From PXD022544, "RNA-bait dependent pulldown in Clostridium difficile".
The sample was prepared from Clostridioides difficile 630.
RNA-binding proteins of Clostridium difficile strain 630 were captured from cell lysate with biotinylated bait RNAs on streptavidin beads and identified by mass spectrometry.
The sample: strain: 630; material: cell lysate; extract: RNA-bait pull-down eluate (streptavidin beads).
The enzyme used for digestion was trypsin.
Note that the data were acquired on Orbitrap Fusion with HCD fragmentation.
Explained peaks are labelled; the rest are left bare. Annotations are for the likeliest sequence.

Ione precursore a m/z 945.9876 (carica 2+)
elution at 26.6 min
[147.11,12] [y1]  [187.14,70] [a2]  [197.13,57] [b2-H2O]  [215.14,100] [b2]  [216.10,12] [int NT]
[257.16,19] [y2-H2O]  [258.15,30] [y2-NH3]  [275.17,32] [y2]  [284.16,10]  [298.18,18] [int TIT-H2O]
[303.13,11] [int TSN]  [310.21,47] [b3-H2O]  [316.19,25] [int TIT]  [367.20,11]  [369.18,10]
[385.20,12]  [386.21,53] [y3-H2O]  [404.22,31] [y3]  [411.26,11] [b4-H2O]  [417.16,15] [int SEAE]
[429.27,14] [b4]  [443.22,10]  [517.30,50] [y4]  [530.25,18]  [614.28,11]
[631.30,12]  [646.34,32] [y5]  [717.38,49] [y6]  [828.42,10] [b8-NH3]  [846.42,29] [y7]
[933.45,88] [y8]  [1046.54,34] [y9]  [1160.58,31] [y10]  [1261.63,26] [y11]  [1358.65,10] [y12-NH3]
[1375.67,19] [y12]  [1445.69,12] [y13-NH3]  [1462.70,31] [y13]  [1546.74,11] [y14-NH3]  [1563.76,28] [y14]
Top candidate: ITITSNTNLSEAEIEQK
Est. probability: 99%
Elemental formula: C79H135N21O32 | Theoretical neutral mass: 1889.9582 Da | Intensity explained: 91% | Bonds covered: 15 of 16 | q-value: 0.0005 | Protein: Chaperone protein DnaK (dnaK, Q182E8) | Protein positions: 471-487 | Observed mass: 1889.961 Da | Order taken from the database: I1-T2